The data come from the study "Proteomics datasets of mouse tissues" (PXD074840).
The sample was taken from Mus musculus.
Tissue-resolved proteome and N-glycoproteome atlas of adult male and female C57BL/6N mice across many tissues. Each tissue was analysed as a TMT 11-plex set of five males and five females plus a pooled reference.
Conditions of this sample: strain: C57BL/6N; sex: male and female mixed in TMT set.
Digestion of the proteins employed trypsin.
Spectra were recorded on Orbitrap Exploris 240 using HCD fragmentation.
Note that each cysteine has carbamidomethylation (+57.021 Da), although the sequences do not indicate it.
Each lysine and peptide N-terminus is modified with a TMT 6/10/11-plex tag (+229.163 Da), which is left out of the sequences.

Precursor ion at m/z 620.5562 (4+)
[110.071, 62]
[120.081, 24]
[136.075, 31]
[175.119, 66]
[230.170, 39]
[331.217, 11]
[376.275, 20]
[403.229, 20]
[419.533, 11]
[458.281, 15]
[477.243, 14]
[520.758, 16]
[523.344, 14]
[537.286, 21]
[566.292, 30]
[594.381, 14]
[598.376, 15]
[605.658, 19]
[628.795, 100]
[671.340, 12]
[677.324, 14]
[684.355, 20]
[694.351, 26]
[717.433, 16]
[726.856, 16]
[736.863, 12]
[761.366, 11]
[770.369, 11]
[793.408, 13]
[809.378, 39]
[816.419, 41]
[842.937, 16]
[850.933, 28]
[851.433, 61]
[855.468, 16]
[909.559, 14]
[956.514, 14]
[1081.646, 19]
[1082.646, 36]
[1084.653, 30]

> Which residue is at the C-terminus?
R, that is, arginine.

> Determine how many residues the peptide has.
Its length is 19 residues.

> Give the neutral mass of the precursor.
The value is 2478.196 Da, the product of (m/z − 1.00728) and 4.

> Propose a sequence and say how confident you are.
FQSSHHSTDITSLDQYVER
Confidence: firm

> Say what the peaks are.
175.119 -> y1, 403.229 -> y3, 566.292 -> y4, 694.351 -> y5, 809.378 -> y6, 816.419 -> b5, 477.243 -> b6^2+, 520.758 -> b7^2+, 628.795 -> b9^2+, 419.533 -> b9^3+, 677.324 -> y5-NH3, 726.856 -> b11-H2O^2+, 770.369 -> b12-H2O^2+, 110.071 -> Imm-H, 120.081 -> Imm-F, 136.075 -> Imm-Y, 230.170 -> whole tag

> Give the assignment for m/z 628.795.
m/z 628.795 is assigned as b9^2+, that is, the first 9 residues (FQSSHHSTD), charge 2+.